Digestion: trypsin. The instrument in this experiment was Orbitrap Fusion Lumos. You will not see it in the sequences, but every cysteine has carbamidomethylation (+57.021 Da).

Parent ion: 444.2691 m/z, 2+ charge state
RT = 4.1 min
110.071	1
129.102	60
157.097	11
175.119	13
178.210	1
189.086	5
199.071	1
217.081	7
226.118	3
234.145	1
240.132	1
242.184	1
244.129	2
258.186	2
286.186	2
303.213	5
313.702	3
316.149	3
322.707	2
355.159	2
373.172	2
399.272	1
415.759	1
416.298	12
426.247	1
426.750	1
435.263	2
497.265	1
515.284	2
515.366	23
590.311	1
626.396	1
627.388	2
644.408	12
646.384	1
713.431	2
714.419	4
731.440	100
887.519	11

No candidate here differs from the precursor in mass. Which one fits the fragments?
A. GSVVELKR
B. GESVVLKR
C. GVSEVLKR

C = GVSEVLKR. Counting the matched b and y ions gives 8 for A, 8 for B and 12 for C.

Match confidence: near certain, 99%
Matched peaks:
129.102  a2
157.097  b2
175.119  y1
189.086  int. SE-CO
199.071  int. SE-H2O
217.081  int. SE
226.118  b3-H2O
242.184  int. LK
244.129  b3
258.186  y4++
286.186  y2-NH3
303.213  y2
313.702  y5-H2O++
316.149  int. VSE
322.707  y5++
355.159  b4-H2O
373.172  b4
399.272  y3-NH3
415.759  y7++
416.298  y3
435.263  parent-H2O++
515.366  y4
626.396  y5-H2O
627.388  y5-NH3
644.408  y5
714.419  y6-NH3
731.440  y6